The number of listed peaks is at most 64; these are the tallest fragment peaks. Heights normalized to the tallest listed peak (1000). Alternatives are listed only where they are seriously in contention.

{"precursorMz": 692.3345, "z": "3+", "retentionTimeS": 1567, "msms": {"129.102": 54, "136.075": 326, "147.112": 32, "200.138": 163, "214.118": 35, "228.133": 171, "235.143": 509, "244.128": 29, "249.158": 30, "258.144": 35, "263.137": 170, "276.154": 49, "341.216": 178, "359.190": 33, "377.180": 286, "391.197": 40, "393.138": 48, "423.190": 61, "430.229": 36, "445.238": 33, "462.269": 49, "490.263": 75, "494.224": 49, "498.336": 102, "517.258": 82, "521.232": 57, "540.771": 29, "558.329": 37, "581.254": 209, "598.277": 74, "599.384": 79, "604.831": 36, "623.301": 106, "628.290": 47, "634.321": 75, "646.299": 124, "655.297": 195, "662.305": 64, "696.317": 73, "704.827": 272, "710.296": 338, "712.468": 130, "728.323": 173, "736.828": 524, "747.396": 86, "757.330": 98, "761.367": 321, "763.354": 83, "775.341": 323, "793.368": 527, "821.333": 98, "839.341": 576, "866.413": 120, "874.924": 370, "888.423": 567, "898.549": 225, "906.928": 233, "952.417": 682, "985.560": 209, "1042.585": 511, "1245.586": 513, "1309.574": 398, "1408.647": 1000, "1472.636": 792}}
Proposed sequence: YVNLIYNDKLEESAM[Oxidation]EK
Est. probability: 99%
Precursor error: -5.4 ppm | Explained intensity: 81% | Source protein: glutathione transferase (PPAR00522_LOCUS13798, A0A7S0V6R1) | Position in protein: 102-118 | Observed mass: 2073.982 Da | Residues the ladder does not order: Y1-V2, D8-K9
Labelled peaks: 129.102: y1-H2O, 136.075: immonium Y, 147.112: y1, 200.138: internal NL-CO, 214.118: internal VN, 228.133: internal NL, 235.143: a2, 244.128: internal DK, 258.144: y2-H2O, 263.137: b2, 276.154: y2, 341.216: internal NLI, 359.190: y3-CH4SO, 377.180: b3, 391.197: internal IYN, 393.138: internal YND, 423.190: y3, 430.229: y4-CH4SO, 462.269: a4, 490.263: b4, 494.224: y4, 517.258: y5-CH4SO, 521.232: internal YNDK, 581.254: y5, 598.277: y10(2+), 623.301: y11-CH4SO(2+), 646.299: y11-H2O(2+), 655.297: y11(2+), 704.827: y12-CH4SO(2+), 710.296: y6, 728.323: y12-NH3(2+), 736.828: y12(2+), 761.367: y13-CH4SO(2+), 775.341: y7-CH4SO, 793.368: y13(2+), 821.333: y7-H2O, 839.341: y7, 888.423: y8-CH4SO, 906.928: y15(2+), 952.417: y8, 1245.586: y11-CH4SO, 1309.574: y11, 1408.647: y12-CH4SO, 1472.636: y12

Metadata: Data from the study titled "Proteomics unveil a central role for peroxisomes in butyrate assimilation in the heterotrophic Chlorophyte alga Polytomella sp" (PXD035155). Species: Polytomella sp. SAG 198.80. Conditions of this sample: strain: SAG 198.80; material: cells; medium: HAP medium with acetate (1 gC/L); time: exponential growth phase. The protease used was trypsin. Tandem mass spectra were obtained on Q Exactive HF.